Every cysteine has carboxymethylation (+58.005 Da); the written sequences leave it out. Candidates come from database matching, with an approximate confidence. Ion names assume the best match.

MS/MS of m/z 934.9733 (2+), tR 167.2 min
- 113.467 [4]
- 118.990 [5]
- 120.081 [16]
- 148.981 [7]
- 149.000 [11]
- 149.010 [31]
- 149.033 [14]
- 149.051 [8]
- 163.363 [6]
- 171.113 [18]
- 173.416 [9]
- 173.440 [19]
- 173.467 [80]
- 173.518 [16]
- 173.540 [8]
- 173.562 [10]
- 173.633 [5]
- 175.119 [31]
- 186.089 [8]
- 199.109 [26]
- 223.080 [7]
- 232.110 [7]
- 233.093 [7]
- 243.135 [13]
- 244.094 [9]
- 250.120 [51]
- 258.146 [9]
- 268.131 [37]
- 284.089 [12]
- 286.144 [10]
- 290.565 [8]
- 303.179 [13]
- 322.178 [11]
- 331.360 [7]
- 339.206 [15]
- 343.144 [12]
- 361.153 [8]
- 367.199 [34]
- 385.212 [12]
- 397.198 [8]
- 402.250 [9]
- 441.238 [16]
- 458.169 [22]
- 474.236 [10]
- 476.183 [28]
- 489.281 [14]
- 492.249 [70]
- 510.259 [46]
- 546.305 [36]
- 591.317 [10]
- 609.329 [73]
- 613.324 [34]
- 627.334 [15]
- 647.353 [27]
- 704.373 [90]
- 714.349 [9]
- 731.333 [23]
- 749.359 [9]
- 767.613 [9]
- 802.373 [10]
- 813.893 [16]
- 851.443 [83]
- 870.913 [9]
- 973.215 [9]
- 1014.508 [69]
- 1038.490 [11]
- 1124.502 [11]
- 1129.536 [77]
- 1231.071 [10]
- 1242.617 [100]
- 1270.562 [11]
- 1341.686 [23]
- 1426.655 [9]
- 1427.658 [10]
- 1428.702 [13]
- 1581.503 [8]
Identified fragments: 120.081 -> imm. F; 171.113 -> TP-CO internal; 175.119 -> y1; 199.109 -> TP internal; 243.135 -> b2; 268.131 -> PTS-H2O internal; 286.144 -> PTS internal; 303.179 -> y2; 322.178 -> b3-H2O; 385.212 -> PTSV internal; 402.250 -> y3; 441.238 -> b4; 489.281 -> y4; 510.259 -> b5-H2O; 546.305 -> y5; 609.329 -> b6-H2O; 613.324 -> PTSVLD internal; 627.334 -> b6; 647.353 -> y6; 704.373 -> y7; 851.443 -> y8; 1014.508 -> y9; 1129.536 -> y10; 1242.617 -> y11; 1341.686 -> y12
Peptide matches:
  [+27.9949]-LTPTSVLDYFGTGSVQR - 0.85
Modifications: formylation on the N-terminus
Elemental formula: C83H129N21O28
Cleavages seen: 14 of 16
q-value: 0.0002
Protein: Replication factor C subunit 1 (RFC1, P35251)
Location: 160-176
Organism: Homo sapiens

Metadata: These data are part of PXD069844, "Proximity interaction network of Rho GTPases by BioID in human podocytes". Sample species: Homo sapiens. Experimental condition: material: immortalized podocytes, streptavidin pulldown; treatment: BioID bait Cdc42; genotype: wild type. Protein cleavage by trypsin. The peptides were measured on Orbitrap Fusion.